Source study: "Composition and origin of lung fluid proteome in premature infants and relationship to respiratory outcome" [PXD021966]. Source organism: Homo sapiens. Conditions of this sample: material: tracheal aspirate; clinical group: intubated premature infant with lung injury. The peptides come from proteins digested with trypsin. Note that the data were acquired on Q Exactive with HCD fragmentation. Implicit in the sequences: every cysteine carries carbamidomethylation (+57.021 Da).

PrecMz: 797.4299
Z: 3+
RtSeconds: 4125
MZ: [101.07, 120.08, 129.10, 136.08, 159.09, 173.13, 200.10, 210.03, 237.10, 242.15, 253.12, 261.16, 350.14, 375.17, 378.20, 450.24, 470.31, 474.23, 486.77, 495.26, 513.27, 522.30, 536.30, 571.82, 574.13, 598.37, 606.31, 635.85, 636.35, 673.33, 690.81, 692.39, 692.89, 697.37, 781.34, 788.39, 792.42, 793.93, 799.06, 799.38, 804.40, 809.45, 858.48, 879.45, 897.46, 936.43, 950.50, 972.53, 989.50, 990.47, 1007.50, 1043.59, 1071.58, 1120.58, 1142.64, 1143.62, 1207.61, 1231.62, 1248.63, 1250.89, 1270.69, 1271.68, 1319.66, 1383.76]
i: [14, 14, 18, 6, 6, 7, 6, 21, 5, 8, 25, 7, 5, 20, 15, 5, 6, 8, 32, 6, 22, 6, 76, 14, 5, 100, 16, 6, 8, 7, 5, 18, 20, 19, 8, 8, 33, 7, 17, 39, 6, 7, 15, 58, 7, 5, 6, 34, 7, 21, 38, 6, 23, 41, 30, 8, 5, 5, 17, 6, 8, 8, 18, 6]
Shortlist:
- RVTLQPYNVAQLQSSVDLSGSK 99%
Modifications: none | Chemical formula: C103H172N30O35 | Error: +3.2 ppm | Bonds covered: 13 of 21 | Protein's organism: Homo sapiens | Neutral mass: 2389.268 Da | Termini: one end was not made by the enzyme | Order taken from the database: R1-L4, P6-Y7, S15-V16, S19-K22
Fragment matches: y4 = 378.20, y6 = 606.31, y8 = 792.42, y9 = 879.45, y10 = 1007.50, y11 = 1120.58, y12 = 1248.63, y13 = 1319.66, b4 = 470.31, b5 = 598.37, b7 = 858.48, b8 = 972.53, b8++ = 486.77, b9 = 1071.58, b9++ = 536.30, b10 = 1142.64, b10++ = 571.82, b11 = 1270.69, b11++ = 635.85, b12 = 1383.76, b12++ = 692.39, b17++ = 950.50, y1-H2O = 129.10, y10-H2O = 989.50, y10-NH3 = 990.47, y10-H2O++ = 495.26, y12-NH3 = 1231.62, int(AQ) = 200.10, int(LQ) = 242.15, int(PYN) = 375.17, int(PYNV) = 474.23, int(PYNVAQ) = 673.33, immonium Q = 101.07, immonium Y = 136.08, b11++ isotope = 636.35, b12++ isotope = 692.89